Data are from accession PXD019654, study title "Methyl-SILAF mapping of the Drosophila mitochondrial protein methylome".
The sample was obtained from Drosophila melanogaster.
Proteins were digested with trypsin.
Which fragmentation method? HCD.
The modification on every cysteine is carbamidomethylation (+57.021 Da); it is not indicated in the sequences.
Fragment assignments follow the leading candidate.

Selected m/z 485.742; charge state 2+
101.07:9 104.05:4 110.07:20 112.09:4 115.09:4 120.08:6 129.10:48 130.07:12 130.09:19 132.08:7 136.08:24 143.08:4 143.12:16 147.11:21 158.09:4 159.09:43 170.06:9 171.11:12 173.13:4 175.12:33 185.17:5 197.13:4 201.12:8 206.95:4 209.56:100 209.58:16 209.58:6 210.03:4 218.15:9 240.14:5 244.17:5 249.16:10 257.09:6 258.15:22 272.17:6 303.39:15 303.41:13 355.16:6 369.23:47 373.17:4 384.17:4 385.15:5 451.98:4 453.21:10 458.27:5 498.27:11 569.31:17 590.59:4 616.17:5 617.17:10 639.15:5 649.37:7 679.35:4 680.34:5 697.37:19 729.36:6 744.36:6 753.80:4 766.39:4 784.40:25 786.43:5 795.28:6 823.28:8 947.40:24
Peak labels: 175.12: y1, 272.17: y2, 369.23: y3, 498.27: y4, 569.31: y5, 697.37: y6, 784.40: y7, 158.09: y1-NH3, 679.35: y6-H2O, 680.34: y6-NH3, 766.39: y7-H2O, 384.17: b3-H2O, 385.15: b3-NH3, 101.07: immonium Q, 112.09: immonium R-NH3, 159.09: immonium W
Interpretation: WSQAEPPR (99%)
Modified residues: none | Intensity explained: 30%